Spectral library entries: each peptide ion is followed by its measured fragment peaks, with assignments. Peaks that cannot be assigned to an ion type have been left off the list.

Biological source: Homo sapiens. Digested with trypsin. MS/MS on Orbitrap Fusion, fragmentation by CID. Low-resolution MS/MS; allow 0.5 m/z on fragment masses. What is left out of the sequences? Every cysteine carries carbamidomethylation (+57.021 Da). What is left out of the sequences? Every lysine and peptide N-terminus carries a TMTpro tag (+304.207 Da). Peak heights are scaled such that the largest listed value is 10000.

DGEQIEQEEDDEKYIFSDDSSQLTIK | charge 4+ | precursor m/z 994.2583
[
451.3;6651 (y1)
452.3;888 (y1 iso1)
564.4;2549 (y2)
565.4;600 (y2 iso1)
665.4;3852 (y3)
666.4;917 (y3 iso1)
778.5;1342 (y4)
1077.8;2888 (b13^2)
1159.3;3216 (b14^2)
1215.9;10000 (b15^2)
1289.4;5762 (b16^2)
1332.9;1060 (b17^2)
1390.4;794 (b18^2)
]
Match confidence: confident

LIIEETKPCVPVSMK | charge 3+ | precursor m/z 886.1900
[
418.3;1961 (b1)
451.3;1316 (y1)
531.4;1705 (b2)
644.5;1269 (b3)
669.5;2485 (y3)
709.6;3104 (b7-18^2 or y13^3)
718.4;10000 (b7^2)
773.6;1177 (b4)
827.5;1025 (y9^2)
847.0;2005 (b9^2)
865.6;9719 (y5)
866.6;3486 (y5 iso1)
896.6;1886 (b10^2)
902.6;1223 (b5)
942.7;1229 (y11^2)
994.8;1633 (b12^2)
1003.6;1016 (b6)
1007.3;1907 (y12^2)
1063.8;2619 (y13^2)
1120.4;3101 (y14^2)
1221.7;8453 (y8)
1222.6;4727 (y8 iso1)
1435.9;1410 (b7)
1436.9;934 (b7 iso1)
]
Match confidence: confident

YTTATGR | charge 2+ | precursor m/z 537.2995
[
316.2;1372 (y3-17)
468.3;3447 (b1)
469.2;1033 (b1 iso1)
505.4;1574 (y5)
528.4;10000 (prec-18^2)
569.3;1112 (b2)
606.3;3286 (y6)
607.3;1368 (y6 iso1)
670.4;1793 (b3)
741.5;3539 (b4)
742.4;1342 (b4 iso1)
842.5;3191 (b5)
843.5;1666 (b5 iso1)
881.5;965 (b6-18)
899.5;2576 (b6)
900.5;1498 (b6 iso1)
]
Match confidence: confident

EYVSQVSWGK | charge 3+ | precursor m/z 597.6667
[
347.8;906 (y3^2)
391.4;929 (y4^2)
447.1;622 (b5-18^2)
451.3;2839 (y1)
452.3;659 (y1 iso1)
505.0;602 (y6^2)
505.9;5215 (b6^2)
508.3;10000 (y2)
509.3;2378 (y2 iso1)
540.4;1681 (b7-18^2)
549.5;6196 (b7^2)
633.3;9331 (b8-18^2)
642.6;1165 (b8^2)
671.0;3901 (b9^2)
694.5;1967 (y3)
696.3;626 (b3)
781.4;1270 (y4)
1010.7;787 (b6)
1079.6;1681 (b7-18)
]
Match confidence: confident